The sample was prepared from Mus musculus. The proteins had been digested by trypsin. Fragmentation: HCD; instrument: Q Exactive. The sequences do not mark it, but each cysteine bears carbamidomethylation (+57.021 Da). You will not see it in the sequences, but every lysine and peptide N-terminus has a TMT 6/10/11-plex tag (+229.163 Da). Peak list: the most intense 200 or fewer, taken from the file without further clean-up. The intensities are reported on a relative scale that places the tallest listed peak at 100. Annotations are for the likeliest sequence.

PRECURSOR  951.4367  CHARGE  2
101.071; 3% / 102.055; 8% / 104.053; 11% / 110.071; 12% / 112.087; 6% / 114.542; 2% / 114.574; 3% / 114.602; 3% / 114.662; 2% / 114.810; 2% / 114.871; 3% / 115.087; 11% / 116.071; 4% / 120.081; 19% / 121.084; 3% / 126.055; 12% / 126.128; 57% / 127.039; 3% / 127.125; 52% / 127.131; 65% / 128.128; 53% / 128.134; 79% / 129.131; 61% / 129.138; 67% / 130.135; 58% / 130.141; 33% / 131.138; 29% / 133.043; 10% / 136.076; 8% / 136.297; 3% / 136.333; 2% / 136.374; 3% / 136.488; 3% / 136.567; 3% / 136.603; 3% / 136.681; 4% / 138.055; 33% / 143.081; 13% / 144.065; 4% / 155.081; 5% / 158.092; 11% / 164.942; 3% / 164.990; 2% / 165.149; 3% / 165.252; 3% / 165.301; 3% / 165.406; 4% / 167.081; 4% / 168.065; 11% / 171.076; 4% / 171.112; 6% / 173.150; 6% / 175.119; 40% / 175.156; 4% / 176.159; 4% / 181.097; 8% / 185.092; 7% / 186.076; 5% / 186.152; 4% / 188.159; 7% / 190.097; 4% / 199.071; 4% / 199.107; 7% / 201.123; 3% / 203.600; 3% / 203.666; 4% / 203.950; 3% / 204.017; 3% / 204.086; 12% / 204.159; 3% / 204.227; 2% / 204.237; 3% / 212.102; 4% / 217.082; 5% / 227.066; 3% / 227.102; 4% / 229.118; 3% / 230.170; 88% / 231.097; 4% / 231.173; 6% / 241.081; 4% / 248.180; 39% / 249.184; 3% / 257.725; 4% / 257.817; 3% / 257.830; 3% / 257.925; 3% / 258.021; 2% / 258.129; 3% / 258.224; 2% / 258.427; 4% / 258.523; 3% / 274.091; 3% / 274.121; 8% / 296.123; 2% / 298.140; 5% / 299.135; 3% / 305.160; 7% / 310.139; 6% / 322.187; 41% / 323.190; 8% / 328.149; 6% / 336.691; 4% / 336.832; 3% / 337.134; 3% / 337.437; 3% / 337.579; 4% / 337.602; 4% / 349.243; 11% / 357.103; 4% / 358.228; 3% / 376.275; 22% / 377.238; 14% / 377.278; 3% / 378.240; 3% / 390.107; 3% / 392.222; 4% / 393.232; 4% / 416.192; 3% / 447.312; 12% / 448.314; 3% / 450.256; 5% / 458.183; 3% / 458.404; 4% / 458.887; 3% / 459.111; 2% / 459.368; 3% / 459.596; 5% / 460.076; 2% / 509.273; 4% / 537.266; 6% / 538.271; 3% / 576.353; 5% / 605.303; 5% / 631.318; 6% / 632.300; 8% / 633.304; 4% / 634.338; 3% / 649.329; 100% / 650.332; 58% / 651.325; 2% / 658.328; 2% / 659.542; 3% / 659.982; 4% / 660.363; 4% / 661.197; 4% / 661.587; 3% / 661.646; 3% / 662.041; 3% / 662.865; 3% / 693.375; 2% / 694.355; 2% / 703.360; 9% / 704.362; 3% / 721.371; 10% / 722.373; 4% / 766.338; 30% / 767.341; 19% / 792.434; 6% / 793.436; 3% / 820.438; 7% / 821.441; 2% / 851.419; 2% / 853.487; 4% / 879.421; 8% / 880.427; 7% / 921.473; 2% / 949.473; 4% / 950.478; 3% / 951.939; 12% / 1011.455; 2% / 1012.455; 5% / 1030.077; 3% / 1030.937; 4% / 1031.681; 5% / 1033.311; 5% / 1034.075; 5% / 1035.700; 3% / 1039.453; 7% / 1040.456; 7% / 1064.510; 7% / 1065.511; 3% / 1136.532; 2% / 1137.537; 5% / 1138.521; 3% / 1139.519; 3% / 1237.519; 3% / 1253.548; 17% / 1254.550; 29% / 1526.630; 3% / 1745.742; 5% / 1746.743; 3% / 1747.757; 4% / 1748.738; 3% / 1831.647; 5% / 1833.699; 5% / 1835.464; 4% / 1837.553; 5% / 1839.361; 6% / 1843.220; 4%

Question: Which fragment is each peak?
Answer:
* 175.119 = y1 +R
* 322.187 = y2 +F
* 649.329 = y5 +PTE
* 1136.532 = y9
* 377.238 = b1 +F
* 537.266 = b2 +C
* 766.338 = b4 +ND
* 879.421 = b5 +L
* 1039.453 = b6 +C
* 1138.521 = b7 +V
* 1253.548 = b8 +D
* 158.092 = y1-NH3
* 305.160 = y2-NH3
* 631.318 = y5-H2O
* 632.300 = y5-NH3
* 349.243 = a1
* 509.273 = a2
* 1011.455 = a6
* 310.139 = int(PTE-H2O)
* 328.149 = int(PTE)
* 390.107 = int(CND)
* 102.055 = immonium E
* 112.087 = immonium R-NH3
* 120.081 = immonium F
* 133.043 = immonium C(cam)
* 230.170 = intact tag
* 126.128 = reporter ion
* 127.125 = reporter ion
* 127.131 = reporter ion
* 128.128 = reporter ion
* 128.134 = reporter ion
* 129.131 = reporter ion
* 129.138 = reporter ion
* 130.135 = reporter ion
* 130.141 = reporter ion
* 131.138 = reporter ion
* 121.084 = immonium F 13C
* 231.173 = intact tag 13C
* 323.190 = y2 13C
* 378.240 = b1 13C
* 538.271 = b2 13C
* 633.304 = y5-NH3 13C
* 650.332 = y5 13C
* 767.341 = b4 13C
* 880.427 = b5 13C
* 1040.456 = b6 13C
* 1139.519 = b7 13C

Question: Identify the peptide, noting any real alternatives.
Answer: FCNDLCVDPTEFR (confidence 99%)

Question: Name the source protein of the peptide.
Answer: DCN1-like protein 3 (Dcun1d3, Q8K0V2), residues 114 to 126.